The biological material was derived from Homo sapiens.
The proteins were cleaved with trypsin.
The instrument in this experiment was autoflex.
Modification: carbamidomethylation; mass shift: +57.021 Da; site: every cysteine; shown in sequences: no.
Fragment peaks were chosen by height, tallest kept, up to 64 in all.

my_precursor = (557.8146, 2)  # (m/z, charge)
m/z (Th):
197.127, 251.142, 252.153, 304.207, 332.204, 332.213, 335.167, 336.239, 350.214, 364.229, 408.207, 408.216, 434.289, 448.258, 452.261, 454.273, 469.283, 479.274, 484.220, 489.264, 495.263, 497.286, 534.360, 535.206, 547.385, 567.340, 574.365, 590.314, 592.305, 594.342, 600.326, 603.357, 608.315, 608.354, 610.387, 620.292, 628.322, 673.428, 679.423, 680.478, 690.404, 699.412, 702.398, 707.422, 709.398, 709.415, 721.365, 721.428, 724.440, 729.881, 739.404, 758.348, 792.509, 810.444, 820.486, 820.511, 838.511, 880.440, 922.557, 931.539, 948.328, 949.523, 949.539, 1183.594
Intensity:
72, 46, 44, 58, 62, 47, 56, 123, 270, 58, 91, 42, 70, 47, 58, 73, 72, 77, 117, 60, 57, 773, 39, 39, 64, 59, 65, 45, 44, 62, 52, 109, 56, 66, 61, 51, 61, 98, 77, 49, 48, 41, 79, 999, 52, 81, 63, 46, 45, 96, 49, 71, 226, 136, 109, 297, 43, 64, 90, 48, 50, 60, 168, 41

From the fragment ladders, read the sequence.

From precursor m/z 557.8146 and charge 2+, the neutral mass comes to 1113.615 Da.

Stepping through the b ions from the N-terminus, beginning from a proton (1.007):
b? 350.214: +349.207 = an open gap
b? 497.286: +147.072 = F
b? 594.342: +97.056 = P
b? 707.422: +113.080 = L/I
b? 820.511: +113.089 = L/I
b? 949.539: +129.028 = E
The last b ion falls 147.07 short of MH+ minus water, which corresponds to F

Combined: [349.207]FPLLEF. These steps give only the mass of each gap. L = Leu or Ile.

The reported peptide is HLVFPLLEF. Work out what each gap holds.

- HLV: calculated 349.211, observed 349.207
Its calculated mass is 1113.622 Da, and the precursor gives 1113.615.

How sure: 0.99
Labelled peaks: 332.204 b3-H2O; 350.214 b3; 408.216 y3; 479.274 b4-H2O; 497.286 b4; 594.342 b5; 679.423 a6; 707.422 b6; 792.509 a7; 820.511 b7; 931.539 b8-H2O; 949.539 b8